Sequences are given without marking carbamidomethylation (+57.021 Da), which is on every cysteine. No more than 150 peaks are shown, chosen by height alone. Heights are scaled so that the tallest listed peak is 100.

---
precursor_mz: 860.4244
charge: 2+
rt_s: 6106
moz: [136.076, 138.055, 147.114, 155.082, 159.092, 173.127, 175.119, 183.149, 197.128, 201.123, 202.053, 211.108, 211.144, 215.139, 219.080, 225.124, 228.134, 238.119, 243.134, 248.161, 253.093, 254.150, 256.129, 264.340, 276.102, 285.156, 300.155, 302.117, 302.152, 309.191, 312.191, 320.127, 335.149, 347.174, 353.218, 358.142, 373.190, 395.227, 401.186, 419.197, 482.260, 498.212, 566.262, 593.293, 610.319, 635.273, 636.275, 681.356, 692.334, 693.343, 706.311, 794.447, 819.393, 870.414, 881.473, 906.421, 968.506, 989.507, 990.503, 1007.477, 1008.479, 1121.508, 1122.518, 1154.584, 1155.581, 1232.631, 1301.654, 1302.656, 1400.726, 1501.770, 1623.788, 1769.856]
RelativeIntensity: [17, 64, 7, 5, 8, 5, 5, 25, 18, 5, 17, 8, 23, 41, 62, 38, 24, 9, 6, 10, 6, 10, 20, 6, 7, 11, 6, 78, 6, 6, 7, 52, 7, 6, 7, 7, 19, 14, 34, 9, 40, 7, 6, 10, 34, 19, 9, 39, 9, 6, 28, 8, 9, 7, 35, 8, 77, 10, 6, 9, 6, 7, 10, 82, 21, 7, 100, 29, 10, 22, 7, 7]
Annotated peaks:
| m/z | ion |
|---|---|
| 147.114 | y(1) +K |
| 248.161 | y(2) +T |
| 395.227 | y(3) +F |
| 482.260 | y(4) +S |
| 610.319 | y(5) +Q |
| 681.356 | y(6) +A |
| 794.447 | y(7) +L |
| 881.473 | y(8) +S |
| 968.506 | y(9) +S |
| 1154.584 | y(10) +W |
| 1301.654 | y(11) +F |
| 1400.726 | y(12) +V |
| 1501.770 | y(13) +T |
| 219.080 | b(2) +AM[Oxidation] |
| 320.127 | b(3) +T |
| 419.197 | b(4) +V |
| 566.262 | b(5) +F |
| 593.293 | y(5)-NH3 |
| 155.082 | b(2)-CH4SO |
| 256.129 | b(3)-CH4SO |
| 302.117 | b(3)-H2O |
| 401.186 | b(4)-H2O |
| 173.127 | int. TV-CO |
| 201.123 | int. TV |
| 159.092 | immonium W |
| 1155.581 | y(10) iso1 |
| 1302.656 | y(11) iso1 |
Call: AM[Oxidation]TVFWSSLAQSFTK (firm)
Elemental formula: C79H118N18O23S | Monoisotopic mass: 1718.8338 Da | Mass error: +0.3 ppm | Intensity explained: 59% | Bonds covered: 13 of 14 | Observed mass: 1718.834 Da
Probably mixed in: VQGFPTILVFGADKDSPIPYEGAR, charge 3, m/z 859.78; its peaks: y(1) 175.119, b(2) 228.134, b(3) 285.156, y(6) 692.334, y(9) 989.507, y(11) 1232.631

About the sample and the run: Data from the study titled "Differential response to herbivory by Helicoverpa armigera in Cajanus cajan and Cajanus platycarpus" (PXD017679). Sample: Cajanus cajan. Conditions of this sample: material: leaf. Proteolysis was carried out with trypsin. Spectrometer: Q Exactive HF.